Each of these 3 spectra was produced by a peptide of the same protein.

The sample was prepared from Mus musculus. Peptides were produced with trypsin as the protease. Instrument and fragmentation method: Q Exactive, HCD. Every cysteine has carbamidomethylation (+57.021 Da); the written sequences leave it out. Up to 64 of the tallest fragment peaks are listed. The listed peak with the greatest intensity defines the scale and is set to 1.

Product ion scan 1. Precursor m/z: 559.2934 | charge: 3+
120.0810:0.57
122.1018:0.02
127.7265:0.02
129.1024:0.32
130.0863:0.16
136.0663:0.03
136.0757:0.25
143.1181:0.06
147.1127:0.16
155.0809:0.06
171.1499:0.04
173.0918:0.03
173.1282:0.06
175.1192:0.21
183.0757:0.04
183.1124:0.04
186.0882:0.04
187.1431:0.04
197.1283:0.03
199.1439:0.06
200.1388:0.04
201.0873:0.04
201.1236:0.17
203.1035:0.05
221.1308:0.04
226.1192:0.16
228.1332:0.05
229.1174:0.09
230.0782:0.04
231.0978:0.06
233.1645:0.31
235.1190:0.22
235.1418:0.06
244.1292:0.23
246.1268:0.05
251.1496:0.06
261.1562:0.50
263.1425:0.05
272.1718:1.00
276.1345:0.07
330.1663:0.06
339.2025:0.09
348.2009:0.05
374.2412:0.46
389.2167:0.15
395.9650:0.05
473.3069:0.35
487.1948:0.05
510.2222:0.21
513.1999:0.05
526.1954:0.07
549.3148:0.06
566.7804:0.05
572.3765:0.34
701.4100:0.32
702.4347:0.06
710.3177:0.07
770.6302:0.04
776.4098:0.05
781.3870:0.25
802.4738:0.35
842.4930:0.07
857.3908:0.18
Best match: IFQANNDATEVVLNK, 99%
Fragment assignments: imm(F) at 120.08; y1-H2O at 129.10; y1-NH3 at 130.09; y1 at 147.11; int(AT-H2O) at 155.08; int(VV-CO) at 171.15; int(AT) at 173.09; int(AN) at 186.09; int(VV) at 199.14; int(LN-CO) at 200.14; int(EV-CO) at 201.12; int(TE-CO) at 203.10; int(LN) at 228.13; int(EV) at 229.12; int(ND) at 230.08; int(TE) at 231.10; a2 at 233.16; y2-NH3 at 244.13; b2 at 261.16; int(FQ) at 276.13; int(TEV) at 330.17; y3 at 374.24; b3 at 389.22; y4 at 473.31; y5 at 572.38; y6 at 701.41; y7 at 802.47; b8-NH3 at 857.39

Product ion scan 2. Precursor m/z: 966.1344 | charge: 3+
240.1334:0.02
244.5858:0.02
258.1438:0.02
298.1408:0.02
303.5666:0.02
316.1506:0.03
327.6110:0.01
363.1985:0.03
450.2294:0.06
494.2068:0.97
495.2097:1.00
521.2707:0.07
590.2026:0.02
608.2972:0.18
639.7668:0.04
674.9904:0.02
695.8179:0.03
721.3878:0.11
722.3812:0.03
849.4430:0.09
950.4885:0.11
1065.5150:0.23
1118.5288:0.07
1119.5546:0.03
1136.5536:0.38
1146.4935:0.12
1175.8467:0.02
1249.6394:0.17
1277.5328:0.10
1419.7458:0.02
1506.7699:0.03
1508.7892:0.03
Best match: VTDAPCSNMLGMLSGLIADTQISASSTR, 99%
Fragment assignments: int(LSG-H2O) at 240.13; int(LSG) at 258.14; b3-H2O at 298.14; b3 at 316.15; y3 at 363.20; y4 at 450.23; y5 at 521.27; int(PCSNM) at 590.20; y6 at 608.30; y7 at 721.39; y8 at 849.44; y9 at 950.49; y10 at 1065.52; y11 at 1136.55; b11 at 1146.49; y12 at 1249.64; b12 at 1277.53; y14 at 1419.75; y15 at 1506.77

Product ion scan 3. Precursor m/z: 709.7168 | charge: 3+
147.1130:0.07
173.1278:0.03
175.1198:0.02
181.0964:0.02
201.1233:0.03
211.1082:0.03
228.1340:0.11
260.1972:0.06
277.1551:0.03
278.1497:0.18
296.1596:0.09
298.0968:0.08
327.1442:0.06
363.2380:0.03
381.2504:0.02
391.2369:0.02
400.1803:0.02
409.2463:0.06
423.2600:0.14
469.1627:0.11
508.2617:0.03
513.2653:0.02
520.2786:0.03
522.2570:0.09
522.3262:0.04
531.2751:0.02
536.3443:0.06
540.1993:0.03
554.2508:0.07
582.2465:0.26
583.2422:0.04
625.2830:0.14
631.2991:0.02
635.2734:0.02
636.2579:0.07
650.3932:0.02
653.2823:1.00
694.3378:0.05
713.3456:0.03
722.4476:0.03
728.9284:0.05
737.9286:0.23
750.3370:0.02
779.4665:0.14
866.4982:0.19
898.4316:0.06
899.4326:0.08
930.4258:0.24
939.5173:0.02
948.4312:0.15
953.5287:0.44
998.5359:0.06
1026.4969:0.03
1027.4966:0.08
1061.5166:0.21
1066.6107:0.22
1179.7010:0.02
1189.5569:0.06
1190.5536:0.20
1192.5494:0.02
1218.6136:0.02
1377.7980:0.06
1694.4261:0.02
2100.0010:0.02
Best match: HCGNIAPPTIISSGSVLYIK, 99%
Fragment assignments: y1 at 147.11; int(IS-CO) at 173.13; int(IS) at 201.12; int(NI) at 228.13; y2 at 260.20; int(LY) at 277.16; int(PPT-H2O) at 278.15; int(PPT) at 296.16; b2 at 298.10; b6++ at 327.14; int(PPTI) at 409.25; y3 at 423.26; b4 at 469.16; b10-H2O++ at 522.26; int(PPTII) at 522.33; y4 at 536.34; a5 at 554.25; b5 at 582.25; a6 at 625.28; b6-H2O at 635.27; b6-NH3 at 636.26; b6 at 653.28; b14-H2O++ at 694.34; y6 at 722.45; y14-H2O++ at 728.93; y14++ at 737.93; b7 at 750.34; y7 at 779.47; y8 at 866.50; b9-H2O at 930.43; b9 at 948.43; y9 at 953.53; b10 at 1061.52; y10 at 1066.61; y11 at 1179.70; y13 at 1377.80

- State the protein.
  Neuropilin-2 (Nrp2, O35375).

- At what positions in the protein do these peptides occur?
  HCGNIAPPTIISSGSVLYIK (104-123), IFQANNDATEVVLNK (383-397), VTDAPCSNMLGMLSGLIADTQISASSTR (429-456).

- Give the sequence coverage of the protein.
  63 of 931 residues, which is 7%.